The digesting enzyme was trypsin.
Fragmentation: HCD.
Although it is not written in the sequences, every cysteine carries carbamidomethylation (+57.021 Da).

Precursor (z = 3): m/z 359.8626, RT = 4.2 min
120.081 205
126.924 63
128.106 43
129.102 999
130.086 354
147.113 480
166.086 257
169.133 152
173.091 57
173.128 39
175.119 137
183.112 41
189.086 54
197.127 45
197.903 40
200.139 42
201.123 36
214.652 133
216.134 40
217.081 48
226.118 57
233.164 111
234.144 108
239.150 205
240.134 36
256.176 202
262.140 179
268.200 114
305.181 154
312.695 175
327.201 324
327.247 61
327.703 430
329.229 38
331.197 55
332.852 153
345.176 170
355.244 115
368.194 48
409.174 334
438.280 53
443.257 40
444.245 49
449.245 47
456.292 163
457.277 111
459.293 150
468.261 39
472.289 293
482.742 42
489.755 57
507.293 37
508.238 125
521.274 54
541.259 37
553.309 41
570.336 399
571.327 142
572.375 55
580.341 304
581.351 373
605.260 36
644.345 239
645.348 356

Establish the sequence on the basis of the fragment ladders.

For precursor m/z 359.8626 and charge 3+: neutral mass 1076.566 Da.

y ions: C-terminus first, starting mass water plus a proton (19.018):
y1 147.113: +128.095 = K
y2 262.140: +115.027 = D
y3 409.174: +147.034 = M(+15.99)
y4 508.238: +99.064 = V
Gap between the last y ion and the whole peptide (MH+): 569.34 = unidentified residues

b ladder as read from the N-terminus, with a proton (1.007) as the base:
b2 256.176: +255.169 = a gap that could be R + V
b3 355.244: +99.068 = V
b4 456.292: +101.048 = T
b5 570.336: +114.044 = N

Result: {255.169}VTNVM[+15.9949]DK, incomplete where a mass is shown.

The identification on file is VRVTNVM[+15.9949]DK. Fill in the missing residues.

255.169: VR, 255.170 by calculation
The peptide's calculated mass is 1076.565 Da.

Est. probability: 0.99
Fragment ions: 120.081 b2-NH3++, 129.102 y1-H2O, 130.086 y1-NH3, 147.113 y1, 239.150 b2-NH3, 256.176 b2, 262.140 y2, 327.247 a3, 345.176 y3-CH4SO, 355.244 b3, 409.174 y3, 438.280 b4-H2O, 444.245 y4-CH4SO, 456.292 b4, 489.755 y8++, 508.238 y4, 553.309 b5-NH3, 570.336 b5, 605.260 y5-NH3